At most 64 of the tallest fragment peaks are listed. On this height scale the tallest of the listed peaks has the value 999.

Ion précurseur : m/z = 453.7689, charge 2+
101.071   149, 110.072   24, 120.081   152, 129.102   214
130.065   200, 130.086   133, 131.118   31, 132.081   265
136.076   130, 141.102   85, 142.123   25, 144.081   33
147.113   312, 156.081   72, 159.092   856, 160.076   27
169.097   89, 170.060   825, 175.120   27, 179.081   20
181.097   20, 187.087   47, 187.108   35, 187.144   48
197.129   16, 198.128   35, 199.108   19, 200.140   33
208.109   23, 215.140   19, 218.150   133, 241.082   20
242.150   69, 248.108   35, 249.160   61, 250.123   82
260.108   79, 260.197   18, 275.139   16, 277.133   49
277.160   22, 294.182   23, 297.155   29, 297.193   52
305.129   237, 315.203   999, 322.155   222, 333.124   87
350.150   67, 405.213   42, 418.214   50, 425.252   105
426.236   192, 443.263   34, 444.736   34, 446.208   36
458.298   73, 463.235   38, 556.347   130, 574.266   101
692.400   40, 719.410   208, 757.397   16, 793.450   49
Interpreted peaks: {"147.113": "y1 +K", "260.197": "y2 +I", "458.298": "y4 +PT", "692.400": "y6 +SF", "793.450": "y7 +T", "215.140": "b2 +IT", "129.102": "y1-H2O", "130.086": "y1-NH3", "294.182": "y5-H2O 2+", "197.129": "b2-H2O", "187.144": "a2", "120.081": "imm(F)"}
Proposed peptides: {"ITSFPTIK": "90%"}
Modified residues: none; Intensity explained: 15%; From protein: protein disulfide-isomerase (A0A8R2R5B0); Position in protein: 139-146; Neutral mass: 905.523 Da

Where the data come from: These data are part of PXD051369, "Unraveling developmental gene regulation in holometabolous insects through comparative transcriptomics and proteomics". Sample: Bombyx mori. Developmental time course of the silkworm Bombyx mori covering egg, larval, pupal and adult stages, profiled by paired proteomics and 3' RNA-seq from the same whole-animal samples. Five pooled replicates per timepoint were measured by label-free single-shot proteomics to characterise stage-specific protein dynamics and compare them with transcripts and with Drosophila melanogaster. Sample details: material: whole animal; time: egg, freshly laid (white); stage: egg. Digested with trypsin. The instrument in this experiment was Orbitrap Exploris 480; ions were fragmented by HCD.